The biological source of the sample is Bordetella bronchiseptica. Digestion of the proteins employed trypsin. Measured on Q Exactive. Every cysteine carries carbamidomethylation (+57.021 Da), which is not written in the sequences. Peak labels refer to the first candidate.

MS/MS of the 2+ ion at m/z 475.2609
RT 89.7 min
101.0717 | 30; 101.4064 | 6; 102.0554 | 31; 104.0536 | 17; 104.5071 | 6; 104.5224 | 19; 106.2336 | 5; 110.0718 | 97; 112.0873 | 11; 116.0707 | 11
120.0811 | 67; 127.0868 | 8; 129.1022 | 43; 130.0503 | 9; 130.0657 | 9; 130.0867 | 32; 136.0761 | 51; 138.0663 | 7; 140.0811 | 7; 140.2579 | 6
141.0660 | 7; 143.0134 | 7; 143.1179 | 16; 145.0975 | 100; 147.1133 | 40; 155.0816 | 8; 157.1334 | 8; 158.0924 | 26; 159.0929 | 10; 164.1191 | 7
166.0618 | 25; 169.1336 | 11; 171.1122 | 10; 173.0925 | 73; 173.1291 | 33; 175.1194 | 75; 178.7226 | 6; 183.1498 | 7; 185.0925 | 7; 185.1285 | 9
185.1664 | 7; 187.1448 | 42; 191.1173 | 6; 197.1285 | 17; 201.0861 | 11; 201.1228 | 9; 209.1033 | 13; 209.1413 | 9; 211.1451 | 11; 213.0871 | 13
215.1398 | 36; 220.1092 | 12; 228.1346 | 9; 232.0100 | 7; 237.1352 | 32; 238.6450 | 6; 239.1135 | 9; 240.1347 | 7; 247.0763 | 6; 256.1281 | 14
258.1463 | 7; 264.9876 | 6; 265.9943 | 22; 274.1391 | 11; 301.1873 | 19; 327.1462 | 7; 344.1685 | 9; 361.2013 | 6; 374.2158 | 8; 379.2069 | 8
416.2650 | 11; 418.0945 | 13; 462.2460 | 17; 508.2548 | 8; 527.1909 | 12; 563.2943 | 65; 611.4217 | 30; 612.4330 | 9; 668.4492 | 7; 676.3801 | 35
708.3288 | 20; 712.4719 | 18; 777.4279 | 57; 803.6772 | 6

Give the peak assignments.
y1 +R 175.1194; y2 +W 361.2013; y3 +T 462.2460; y4 +T 563.2943; y5 +L 676.3801; y6 +T 777.4279; b2 +TA 173.0925; b3 +T 274.1391; y1-NH3 158.0924; y2-NH3 344.1685; b2-H2O 155.0816; b3-H2O 256.1281; a2 145.0975; immonium R-NH3 112.0873; immonium W 159.0929

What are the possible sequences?
TATLTTWR
Reliability: 99%

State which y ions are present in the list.
y1, y2, y3, y4, y5 and y6.

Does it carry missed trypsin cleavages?
Zero.